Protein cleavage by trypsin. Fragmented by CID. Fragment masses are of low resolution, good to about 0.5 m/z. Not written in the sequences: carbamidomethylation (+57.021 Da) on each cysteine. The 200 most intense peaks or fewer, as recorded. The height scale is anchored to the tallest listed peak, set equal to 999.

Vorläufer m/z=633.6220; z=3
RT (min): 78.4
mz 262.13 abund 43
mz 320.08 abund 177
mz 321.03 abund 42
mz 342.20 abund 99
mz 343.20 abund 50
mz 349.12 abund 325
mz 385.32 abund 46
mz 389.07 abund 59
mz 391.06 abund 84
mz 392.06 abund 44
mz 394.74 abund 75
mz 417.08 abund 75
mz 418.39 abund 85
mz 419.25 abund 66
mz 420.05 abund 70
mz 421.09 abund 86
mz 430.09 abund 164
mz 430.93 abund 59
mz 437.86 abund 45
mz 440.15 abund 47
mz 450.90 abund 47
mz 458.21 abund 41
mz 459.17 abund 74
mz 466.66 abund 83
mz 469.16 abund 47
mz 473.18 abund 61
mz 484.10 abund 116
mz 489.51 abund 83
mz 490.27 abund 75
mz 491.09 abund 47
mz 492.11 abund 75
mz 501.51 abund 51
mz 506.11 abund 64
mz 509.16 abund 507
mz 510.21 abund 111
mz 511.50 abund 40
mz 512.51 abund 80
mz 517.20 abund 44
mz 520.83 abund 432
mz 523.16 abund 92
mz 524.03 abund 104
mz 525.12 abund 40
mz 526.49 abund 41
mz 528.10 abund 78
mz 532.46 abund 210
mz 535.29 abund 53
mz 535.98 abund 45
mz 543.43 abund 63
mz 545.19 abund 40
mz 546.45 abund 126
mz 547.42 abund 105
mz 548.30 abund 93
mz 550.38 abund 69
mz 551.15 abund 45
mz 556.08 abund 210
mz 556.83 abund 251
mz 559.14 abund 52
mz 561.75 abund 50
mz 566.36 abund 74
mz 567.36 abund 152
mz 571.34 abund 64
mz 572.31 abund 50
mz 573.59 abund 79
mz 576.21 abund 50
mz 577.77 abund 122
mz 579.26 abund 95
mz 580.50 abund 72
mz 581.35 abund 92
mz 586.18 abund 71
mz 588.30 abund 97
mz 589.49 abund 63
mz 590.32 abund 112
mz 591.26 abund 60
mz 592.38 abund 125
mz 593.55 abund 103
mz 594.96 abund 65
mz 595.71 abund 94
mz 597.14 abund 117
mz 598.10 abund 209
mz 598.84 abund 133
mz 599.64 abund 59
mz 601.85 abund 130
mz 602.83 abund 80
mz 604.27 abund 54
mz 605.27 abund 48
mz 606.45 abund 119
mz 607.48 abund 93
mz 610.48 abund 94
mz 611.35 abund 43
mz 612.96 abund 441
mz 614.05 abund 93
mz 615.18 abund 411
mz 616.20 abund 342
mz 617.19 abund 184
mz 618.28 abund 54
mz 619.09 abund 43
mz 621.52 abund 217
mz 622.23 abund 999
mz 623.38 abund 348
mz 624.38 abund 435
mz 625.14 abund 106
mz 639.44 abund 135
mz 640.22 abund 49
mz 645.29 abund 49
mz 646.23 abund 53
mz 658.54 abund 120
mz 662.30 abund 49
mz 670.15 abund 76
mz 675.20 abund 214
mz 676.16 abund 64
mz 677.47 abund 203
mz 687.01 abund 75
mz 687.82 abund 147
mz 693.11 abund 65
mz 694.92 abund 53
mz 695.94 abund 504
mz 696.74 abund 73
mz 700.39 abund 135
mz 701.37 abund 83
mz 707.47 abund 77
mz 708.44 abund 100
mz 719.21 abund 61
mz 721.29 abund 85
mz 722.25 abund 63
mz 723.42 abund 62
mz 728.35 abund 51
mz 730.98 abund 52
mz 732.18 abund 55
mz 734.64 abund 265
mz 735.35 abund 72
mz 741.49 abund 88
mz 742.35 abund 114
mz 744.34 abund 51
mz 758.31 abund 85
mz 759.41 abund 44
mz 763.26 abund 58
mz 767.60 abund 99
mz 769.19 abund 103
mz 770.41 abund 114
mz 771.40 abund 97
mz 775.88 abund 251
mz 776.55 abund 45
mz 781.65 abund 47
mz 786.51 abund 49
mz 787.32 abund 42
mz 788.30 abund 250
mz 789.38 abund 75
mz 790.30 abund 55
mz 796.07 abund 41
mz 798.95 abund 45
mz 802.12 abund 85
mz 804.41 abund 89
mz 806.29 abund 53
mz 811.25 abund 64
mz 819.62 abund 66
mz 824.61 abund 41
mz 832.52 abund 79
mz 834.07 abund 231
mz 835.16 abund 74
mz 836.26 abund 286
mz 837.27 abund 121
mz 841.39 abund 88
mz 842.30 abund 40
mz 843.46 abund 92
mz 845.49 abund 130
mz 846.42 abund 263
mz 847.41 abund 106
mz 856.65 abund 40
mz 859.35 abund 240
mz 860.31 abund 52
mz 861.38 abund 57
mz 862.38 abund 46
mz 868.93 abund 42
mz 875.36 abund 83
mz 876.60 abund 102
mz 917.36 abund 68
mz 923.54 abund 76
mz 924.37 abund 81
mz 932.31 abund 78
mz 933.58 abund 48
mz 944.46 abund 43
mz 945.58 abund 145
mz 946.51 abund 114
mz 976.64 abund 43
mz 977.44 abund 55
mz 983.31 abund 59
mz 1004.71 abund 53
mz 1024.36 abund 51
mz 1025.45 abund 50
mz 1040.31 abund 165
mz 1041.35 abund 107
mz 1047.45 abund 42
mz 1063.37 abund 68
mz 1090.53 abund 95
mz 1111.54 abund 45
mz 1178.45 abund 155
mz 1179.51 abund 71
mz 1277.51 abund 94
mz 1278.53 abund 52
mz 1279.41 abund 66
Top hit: MTAIEELAGM[+15.9949]DVLCSDK
Probability correct: 99%
Runners-up: none
Calculated mass: 1897.8471 Da
Precursor error: -1.6 ppm
Backbone bonds with an ion: 13 of 16
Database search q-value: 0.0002
Stretches of unproven order: M1-T2, A3-I4, D16-K17
Fragment matches: 262.13: y2+ +DK, 349.12: y3+ +S, 509.16: y4+ +C, 622.23: y5+ +L, 721.29: y6+ +V, 836.26: y7+ +D, 983.31: y8+ +M[+15.9949], 1040.31: y9+ +G, 520.83: y9++, 556.08: y10++ +A, 612.96: y11++ +L, 677.47: y12++ +E, 834.07: y15++ +AIE, 417.08: b4+, 675.20: b6+ +EE, 788.30: b7+ +L, 859.35: b8+ +A, 430.09: b8++, 1063.37: b10+ +GM[+15.9949], 532.46: b10++, 1178.45: b11+ +D, 1277.51: b12+ +V, 639.44: b12++, 695.94: b13++ +L, 775.88: b14++ +C, 841.39: b8-H2O+, 510.21: y4+ isotope, 623.38: y5+ isotope, 676.16: b6+ isotope, 789.38: b7+ isotope, 837.27: y7+ isotope, 842.30: b8-H2O+ isotope, 860.31: b8+ isotope, 1041.35: y9+ isotope, 1179.51: b11+ isotope, 1278.53: b12+ isotope